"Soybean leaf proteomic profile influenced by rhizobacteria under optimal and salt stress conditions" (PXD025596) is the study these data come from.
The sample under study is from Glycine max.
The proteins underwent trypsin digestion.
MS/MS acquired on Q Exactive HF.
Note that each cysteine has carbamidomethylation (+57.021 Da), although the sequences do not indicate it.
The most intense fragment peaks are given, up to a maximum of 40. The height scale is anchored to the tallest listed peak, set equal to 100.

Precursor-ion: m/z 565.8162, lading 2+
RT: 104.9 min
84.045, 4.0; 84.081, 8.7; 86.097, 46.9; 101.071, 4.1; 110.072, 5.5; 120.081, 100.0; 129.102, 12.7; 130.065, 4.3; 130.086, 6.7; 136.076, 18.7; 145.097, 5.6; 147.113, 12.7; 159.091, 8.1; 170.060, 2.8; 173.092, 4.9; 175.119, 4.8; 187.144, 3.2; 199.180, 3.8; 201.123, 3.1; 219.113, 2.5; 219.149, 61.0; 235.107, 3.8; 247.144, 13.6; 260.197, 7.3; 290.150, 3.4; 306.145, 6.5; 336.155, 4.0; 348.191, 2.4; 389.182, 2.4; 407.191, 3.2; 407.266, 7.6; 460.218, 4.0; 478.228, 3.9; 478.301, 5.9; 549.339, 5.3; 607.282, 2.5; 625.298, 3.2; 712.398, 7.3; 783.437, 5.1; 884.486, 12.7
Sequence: FVTAYAAFLK
Reliability: 0.99
Share of listed intensity explained: 87%; Stretches of unproven order: F1-V2
Marked peaks: 84.081: imm(K-NH3), 86.097: imm(L/I), 120.081: imm(F), 129.102: y1-H2O, 130.086: y1-NH3, 136.076: imm(Y), 145.097: TA-CO internal, 147.113: y1, 173.092: TA internal, 201.123: VT internal, 219.113: AF internal, 219.149: a2, 235.107: AY internal, 247.144: b2, 260.197: y2, 290.150: AAF internal, 306.145: AYA internal, 336.155: TAY internal, 348.191: b3, 407.191: TAYA internal, 407.266: y3, 478.301: y4, 549.339: y5, 712.398: y6, 783.437: y7, 884.486: y8